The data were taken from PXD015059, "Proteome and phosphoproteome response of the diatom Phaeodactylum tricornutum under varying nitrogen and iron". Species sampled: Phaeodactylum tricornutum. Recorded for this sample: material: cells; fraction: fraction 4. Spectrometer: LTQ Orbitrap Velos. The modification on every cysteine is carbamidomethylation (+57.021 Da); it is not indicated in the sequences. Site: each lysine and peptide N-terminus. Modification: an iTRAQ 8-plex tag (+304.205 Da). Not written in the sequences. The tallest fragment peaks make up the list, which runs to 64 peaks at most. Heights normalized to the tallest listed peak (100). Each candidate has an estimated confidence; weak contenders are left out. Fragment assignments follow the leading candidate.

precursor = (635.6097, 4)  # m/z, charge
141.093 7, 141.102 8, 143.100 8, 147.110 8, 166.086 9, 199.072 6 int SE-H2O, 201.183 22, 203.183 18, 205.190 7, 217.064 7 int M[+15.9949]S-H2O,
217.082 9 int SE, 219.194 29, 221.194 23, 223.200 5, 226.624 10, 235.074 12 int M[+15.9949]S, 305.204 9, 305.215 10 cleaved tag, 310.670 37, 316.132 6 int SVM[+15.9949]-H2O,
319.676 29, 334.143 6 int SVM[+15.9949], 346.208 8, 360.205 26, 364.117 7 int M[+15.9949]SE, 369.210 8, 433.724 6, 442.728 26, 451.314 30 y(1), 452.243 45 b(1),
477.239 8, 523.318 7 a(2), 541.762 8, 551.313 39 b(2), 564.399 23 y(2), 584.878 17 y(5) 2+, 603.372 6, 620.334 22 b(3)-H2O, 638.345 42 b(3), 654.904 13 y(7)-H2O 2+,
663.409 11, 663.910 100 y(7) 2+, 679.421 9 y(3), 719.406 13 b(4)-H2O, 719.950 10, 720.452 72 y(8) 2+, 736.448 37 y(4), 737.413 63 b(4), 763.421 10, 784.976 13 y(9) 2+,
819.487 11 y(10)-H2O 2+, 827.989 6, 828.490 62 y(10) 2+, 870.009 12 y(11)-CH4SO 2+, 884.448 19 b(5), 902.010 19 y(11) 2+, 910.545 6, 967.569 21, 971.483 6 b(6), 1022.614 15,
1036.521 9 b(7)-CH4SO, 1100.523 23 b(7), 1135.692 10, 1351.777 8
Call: M[+15.9949]VSVM[+15.9949]SELGTKGDLK [99%]
Modifications: oxidation on M1 and oxidation on M5 | Chemical formula: C88[13C]21H191N26[15N]3O34S2 | Explained intensity: 65% | Bond coverage: 13 of 14